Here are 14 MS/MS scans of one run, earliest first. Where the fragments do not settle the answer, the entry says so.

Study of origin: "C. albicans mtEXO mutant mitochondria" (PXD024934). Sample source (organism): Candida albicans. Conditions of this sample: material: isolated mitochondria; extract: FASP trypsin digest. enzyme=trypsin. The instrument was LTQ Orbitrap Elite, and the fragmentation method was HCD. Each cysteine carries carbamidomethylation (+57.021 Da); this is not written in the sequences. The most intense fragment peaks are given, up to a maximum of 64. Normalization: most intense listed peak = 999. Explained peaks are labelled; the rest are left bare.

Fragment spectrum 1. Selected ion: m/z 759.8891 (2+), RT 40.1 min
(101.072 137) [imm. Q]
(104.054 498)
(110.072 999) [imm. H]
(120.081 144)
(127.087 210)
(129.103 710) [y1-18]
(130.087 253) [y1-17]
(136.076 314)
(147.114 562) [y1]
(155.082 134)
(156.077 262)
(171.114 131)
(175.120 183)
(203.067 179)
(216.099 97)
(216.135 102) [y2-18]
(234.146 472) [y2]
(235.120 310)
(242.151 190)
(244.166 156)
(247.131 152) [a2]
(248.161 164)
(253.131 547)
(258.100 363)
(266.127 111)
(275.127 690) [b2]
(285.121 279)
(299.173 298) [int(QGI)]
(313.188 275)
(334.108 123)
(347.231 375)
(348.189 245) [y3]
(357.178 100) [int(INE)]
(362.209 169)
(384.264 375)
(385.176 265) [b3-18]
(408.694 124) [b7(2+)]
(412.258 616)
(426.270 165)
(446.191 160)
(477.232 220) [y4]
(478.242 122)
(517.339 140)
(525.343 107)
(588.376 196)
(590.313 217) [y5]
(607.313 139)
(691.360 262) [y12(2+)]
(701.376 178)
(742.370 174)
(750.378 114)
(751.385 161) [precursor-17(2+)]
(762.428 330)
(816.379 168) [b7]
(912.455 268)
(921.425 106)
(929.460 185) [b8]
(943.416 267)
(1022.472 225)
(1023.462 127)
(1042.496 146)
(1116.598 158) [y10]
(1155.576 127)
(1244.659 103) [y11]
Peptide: HHQGINEIIENSK (prob. 0.99)

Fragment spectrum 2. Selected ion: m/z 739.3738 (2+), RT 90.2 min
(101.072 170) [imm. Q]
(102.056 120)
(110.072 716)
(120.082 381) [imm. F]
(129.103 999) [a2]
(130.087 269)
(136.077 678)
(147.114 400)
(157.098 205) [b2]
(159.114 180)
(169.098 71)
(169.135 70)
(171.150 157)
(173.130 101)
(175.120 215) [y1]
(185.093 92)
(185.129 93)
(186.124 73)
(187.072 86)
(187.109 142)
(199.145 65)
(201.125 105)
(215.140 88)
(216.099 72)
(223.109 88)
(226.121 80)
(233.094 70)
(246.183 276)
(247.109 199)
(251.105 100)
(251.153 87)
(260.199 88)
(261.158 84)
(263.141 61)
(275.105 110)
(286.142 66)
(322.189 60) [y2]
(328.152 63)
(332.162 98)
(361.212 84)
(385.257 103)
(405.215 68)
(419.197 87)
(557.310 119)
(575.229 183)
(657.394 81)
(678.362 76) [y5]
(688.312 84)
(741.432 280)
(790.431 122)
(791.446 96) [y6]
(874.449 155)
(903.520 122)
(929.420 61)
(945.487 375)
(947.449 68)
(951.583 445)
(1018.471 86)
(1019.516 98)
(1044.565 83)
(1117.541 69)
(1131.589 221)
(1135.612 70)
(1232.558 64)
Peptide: GVTNSNNLDQIFR (prob. 0.99)

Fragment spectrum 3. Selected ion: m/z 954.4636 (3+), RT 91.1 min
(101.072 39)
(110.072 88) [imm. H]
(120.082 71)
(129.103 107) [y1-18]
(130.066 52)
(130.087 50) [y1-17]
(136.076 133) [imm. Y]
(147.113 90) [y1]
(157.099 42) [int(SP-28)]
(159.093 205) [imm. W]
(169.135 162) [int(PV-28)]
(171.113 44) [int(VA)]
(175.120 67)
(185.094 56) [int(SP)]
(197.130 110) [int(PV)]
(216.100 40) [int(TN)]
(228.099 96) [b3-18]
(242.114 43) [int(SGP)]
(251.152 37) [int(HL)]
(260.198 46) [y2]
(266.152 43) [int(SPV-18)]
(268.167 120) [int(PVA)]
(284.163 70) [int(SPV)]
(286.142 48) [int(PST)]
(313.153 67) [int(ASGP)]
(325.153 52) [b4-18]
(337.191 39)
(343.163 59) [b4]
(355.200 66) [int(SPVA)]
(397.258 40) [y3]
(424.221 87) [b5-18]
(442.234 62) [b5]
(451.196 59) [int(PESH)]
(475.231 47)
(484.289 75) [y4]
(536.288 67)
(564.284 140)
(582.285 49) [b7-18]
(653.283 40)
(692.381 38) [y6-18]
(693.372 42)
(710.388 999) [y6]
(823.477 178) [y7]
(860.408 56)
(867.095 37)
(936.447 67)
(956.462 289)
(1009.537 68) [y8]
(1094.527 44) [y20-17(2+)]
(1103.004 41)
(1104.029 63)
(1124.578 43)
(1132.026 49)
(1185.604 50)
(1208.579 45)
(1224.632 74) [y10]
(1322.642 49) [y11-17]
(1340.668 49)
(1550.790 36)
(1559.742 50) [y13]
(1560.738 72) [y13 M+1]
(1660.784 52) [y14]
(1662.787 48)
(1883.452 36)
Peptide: ASSPVASGPSTTSATGYDTNWIPESHLK (prob. 0.90)

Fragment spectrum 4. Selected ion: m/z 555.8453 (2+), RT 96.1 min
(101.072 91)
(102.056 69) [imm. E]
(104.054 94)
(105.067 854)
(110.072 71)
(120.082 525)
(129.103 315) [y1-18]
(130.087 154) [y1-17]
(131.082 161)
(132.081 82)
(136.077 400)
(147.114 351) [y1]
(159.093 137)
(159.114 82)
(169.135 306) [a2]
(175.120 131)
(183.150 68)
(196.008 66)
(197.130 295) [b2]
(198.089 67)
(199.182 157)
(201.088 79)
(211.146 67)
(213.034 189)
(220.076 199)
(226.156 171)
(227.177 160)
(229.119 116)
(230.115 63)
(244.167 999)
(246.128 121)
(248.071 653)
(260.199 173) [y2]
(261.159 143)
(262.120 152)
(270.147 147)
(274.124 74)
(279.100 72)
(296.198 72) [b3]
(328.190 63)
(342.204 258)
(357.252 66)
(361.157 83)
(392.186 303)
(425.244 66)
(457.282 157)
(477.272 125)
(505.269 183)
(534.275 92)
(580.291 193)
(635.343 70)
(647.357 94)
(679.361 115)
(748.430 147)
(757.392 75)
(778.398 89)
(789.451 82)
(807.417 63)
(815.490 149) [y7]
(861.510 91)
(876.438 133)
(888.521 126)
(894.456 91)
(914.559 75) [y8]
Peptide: VPVVEIVDIK (prob. 0.90)
Another precursor seems to contribute: SCIIDYIPK/2 at m/z 554.79, with y2 244.167, b2 248.071, y3 357.252, b3 361.157, y5 635.343, y6 748.430, y7 861.510

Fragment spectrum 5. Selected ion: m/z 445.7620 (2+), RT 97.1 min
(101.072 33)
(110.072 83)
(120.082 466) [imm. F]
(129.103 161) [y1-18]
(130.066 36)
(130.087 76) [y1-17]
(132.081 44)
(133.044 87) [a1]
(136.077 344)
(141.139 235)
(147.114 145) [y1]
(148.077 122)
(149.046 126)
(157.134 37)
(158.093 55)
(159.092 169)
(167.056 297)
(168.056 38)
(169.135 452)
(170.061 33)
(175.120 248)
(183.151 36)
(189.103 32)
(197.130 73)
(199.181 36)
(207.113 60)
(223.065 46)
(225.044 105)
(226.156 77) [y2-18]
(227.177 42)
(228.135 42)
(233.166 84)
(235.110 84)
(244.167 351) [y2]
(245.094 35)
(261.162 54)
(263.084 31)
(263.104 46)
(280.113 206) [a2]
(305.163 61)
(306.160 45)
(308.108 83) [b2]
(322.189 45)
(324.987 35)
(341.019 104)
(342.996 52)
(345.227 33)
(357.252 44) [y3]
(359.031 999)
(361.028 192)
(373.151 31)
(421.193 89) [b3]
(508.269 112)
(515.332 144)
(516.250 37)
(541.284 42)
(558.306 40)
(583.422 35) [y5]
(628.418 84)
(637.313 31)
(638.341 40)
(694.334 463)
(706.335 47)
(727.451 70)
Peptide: CFLLLPK (prob. 0.90)

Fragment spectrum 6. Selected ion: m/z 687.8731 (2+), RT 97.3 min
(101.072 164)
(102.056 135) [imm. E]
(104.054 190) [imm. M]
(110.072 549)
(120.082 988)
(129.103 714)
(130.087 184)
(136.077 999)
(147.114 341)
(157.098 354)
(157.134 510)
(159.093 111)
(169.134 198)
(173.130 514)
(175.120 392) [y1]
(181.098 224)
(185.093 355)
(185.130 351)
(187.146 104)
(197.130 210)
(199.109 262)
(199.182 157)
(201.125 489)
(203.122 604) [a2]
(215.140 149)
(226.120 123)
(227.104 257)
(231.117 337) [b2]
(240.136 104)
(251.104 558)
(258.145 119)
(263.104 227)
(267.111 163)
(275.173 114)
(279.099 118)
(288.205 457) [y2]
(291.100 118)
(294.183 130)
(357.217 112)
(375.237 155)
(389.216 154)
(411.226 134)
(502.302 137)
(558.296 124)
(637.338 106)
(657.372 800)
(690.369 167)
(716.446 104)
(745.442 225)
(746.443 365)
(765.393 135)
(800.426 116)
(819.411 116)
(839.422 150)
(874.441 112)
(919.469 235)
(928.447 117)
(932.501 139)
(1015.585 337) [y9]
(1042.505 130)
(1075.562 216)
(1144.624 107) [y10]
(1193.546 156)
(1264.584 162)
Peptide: MVEPTTSLIDIR (prob. 0.80)

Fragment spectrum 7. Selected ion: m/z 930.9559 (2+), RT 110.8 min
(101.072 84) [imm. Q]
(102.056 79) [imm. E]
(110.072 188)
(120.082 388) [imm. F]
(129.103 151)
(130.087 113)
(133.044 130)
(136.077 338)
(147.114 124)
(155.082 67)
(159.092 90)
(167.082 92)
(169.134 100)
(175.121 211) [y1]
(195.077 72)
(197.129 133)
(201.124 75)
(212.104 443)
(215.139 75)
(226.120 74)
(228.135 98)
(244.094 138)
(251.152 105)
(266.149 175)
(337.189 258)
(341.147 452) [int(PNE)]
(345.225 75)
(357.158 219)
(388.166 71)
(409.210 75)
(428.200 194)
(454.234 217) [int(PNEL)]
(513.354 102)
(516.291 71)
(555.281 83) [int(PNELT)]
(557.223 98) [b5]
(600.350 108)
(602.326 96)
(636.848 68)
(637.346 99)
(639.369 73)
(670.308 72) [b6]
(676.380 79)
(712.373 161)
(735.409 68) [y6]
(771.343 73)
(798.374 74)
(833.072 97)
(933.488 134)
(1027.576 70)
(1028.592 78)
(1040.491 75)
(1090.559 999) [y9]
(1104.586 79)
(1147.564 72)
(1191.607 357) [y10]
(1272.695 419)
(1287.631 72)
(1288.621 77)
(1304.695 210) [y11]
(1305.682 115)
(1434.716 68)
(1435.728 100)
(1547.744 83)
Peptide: TDPNELTPEEITQFAR (prob. 0.90)

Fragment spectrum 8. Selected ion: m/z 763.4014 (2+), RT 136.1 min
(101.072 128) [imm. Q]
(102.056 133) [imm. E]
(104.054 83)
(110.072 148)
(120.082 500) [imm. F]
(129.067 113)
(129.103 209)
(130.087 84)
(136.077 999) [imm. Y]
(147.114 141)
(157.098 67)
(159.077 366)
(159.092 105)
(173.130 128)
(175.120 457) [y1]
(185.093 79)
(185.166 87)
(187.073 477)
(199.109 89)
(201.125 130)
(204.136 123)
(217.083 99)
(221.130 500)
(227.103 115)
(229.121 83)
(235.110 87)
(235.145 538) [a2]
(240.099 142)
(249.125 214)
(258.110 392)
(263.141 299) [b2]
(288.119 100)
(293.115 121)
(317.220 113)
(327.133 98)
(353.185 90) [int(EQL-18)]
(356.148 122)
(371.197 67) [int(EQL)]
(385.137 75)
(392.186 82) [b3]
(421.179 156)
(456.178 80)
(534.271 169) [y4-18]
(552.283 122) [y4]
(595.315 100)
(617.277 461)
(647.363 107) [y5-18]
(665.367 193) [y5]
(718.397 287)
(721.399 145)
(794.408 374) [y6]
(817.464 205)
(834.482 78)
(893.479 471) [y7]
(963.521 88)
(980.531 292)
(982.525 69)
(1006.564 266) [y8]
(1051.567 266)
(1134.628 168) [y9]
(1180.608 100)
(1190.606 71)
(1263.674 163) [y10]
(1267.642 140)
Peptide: VYEQLVEIFTER (prob. 0.99)
Another precursor seems to contribute: DAASEAYVAILMDR/2 at m/z 762.87, with b2 187.073, b3 258.110, y6 718.397, y7 817.464, y8 980.531, y9 1051.567, y10 1180.608, y11 1267.642

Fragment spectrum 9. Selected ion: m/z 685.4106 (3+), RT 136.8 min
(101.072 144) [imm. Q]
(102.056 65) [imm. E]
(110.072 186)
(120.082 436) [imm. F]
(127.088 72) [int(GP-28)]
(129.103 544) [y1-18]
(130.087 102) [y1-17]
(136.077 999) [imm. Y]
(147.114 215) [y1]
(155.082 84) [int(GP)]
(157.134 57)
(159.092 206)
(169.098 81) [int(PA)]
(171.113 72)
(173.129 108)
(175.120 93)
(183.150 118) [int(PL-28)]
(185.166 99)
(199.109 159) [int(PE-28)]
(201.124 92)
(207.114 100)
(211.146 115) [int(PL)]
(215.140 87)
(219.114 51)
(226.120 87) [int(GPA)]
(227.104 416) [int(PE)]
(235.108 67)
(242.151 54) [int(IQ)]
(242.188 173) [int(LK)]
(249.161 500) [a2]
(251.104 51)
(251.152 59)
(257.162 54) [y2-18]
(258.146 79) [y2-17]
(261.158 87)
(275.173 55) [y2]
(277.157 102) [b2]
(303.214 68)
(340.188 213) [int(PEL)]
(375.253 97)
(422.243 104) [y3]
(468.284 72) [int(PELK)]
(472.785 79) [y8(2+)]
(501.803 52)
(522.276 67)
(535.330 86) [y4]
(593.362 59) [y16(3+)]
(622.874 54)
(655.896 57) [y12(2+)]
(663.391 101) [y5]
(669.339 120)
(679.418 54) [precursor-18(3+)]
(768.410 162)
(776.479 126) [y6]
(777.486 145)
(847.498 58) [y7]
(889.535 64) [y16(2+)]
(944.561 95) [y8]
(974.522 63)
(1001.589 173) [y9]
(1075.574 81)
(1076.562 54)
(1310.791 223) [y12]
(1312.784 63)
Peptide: IYPELKPLVGPAIQIFQK (prob. 0.99)

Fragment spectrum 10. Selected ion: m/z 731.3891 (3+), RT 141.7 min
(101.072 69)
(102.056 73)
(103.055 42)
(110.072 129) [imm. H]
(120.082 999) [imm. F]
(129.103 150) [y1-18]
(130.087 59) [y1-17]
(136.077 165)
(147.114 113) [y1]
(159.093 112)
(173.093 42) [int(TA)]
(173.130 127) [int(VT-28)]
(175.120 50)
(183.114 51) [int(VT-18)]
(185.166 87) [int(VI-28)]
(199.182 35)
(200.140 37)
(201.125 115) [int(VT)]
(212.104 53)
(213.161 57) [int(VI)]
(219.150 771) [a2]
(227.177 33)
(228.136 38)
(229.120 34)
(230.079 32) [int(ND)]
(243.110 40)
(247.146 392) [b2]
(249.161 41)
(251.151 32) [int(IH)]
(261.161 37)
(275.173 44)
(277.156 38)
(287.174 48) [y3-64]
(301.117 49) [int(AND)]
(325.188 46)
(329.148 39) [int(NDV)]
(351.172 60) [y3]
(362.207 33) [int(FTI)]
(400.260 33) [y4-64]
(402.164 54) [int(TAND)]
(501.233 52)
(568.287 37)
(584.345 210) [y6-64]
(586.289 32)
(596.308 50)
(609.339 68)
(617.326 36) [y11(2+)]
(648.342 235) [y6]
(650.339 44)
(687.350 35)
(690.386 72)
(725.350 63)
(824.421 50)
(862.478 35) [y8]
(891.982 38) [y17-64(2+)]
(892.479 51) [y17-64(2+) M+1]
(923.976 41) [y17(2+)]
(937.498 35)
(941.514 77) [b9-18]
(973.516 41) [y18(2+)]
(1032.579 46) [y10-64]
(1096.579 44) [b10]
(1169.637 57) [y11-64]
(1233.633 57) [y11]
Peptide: FVVTANDVIHSFTIPSLGM(+15.99)K (prob. 0.90)

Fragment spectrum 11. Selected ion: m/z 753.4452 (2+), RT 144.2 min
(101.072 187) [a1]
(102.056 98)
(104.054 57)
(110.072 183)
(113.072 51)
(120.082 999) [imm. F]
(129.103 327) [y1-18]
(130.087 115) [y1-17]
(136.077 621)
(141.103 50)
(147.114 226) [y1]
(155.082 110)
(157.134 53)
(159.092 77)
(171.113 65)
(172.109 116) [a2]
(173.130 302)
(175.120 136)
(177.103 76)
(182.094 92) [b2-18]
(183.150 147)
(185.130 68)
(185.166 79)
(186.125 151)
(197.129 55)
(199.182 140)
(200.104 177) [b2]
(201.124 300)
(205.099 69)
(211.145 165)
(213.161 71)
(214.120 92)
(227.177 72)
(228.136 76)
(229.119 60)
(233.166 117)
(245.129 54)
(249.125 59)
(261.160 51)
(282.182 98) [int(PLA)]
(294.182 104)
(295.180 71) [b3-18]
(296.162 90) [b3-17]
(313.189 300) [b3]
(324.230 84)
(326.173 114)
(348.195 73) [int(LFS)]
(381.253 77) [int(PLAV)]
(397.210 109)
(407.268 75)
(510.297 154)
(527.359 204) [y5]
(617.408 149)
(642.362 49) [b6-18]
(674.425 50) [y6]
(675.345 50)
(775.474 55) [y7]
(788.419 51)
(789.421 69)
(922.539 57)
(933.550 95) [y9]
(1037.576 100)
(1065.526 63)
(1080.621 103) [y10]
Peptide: QALLFSATFPLAVK (prob. 0.99)

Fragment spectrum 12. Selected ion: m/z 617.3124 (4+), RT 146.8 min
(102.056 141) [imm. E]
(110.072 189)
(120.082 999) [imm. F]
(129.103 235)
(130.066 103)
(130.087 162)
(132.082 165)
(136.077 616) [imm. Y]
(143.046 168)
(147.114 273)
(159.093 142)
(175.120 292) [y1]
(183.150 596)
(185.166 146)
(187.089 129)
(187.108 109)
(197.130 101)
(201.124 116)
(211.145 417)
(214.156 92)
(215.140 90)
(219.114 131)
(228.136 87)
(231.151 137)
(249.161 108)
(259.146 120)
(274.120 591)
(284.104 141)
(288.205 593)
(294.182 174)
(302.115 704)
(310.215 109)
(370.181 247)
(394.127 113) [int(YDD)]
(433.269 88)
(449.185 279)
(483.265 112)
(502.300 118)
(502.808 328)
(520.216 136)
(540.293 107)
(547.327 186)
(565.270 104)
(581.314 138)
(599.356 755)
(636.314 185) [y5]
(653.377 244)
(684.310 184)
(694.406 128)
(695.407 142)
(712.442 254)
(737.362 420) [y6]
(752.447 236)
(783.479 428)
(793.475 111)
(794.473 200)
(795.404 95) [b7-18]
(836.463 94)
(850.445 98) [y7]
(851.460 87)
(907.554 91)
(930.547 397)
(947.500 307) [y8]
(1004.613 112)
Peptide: QPPITFELYDDVTPITAENFR (prob. 0.90)
Another precursor seems to contribute: DWFALPVDIR/2 at m/z 616.33, with y2 288.205, b2 302.115, b3 449.185, y4 502.300, y5 599.356, y6 712.442, y7 783.479, y8 930.547

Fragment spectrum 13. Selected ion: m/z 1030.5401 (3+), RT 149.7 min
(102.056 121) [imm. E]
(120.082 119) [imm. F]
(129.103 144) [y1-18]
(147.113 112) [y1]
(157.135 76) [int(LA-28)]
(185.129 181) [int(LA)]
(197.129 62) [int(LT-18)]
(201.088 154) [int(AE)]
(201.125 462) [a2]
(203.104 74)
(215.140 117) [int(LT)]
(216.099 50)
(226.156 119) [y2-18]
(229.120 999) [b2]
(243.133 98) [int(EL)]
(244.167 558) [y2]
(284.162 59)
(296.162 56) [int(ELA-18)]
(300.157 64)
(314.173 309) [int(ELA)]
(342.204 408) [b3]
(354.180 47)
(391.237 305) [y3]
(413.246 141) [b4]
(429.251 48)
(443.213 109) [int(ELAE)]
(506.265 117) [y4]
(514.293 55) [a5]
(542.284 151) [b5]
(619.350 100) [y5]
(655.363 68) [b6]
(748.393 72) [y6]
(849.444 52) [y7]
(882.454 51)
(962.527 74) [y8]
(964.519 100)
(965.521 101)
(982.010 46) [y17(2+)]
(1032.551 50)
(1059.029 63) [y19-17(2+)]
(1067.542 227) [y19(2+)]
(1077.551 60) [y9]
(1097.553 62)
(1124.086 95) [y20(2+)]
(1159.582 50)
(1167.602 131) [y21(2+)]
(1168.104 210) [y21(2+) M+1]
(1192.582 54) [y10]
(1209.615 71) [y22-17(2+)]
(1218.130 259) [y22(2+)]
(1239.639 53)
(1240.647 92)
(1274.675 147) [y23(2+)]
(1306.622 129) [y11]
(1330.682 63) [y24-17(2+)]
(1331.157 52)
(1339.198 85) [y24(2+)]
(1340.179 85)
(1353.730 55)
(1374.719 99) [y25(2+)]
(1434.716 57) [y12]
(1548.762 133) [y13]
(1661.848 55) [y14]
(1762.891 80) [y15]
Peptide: VELAELTSIGNSLTINKNDDLTELDFPK (prob. 0.99)

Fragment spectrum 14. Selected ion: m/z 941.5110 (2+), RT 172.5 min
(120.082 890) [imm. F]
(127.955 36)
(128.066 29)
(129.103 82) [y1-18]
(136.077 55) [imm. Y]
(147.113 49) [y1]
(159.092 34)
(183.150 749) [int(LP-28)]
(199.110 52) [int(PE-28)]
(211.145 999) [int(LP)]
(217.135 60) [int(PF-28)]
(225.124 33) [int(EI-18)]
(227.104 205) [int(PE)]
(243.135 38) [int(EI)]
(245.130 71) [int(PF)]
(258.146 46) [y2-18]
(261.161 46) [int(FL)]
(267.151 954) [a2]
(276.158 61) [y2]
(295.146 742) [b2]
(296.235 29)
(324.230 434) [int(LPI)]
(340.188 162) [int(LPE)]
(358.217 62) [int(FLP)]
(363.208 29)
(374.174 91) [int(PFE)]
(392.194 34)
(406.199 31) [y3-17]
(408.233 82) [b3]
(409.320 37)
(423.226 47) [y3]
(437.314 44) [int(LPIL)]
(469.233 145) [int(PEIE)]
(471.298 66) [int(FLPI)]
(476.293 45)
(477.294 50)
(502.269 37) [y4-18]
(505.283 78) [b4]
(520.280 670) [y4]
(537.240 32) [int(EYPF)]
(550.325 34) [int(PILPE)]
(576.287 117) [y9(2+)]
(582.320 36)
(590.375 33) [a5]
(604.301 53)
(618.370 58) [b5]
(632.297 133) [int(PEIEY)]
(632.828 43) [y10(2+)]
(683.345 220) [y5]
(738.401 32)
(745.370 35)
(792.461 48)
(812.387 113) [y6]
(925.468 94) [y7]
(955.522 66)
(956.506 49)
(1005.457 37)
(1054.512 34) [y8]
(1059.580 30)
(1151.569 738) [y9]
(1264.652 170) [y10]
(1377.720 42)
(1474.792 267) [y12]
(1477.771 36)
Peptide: FFLPILPEIEYPFEK (prob. 0.99)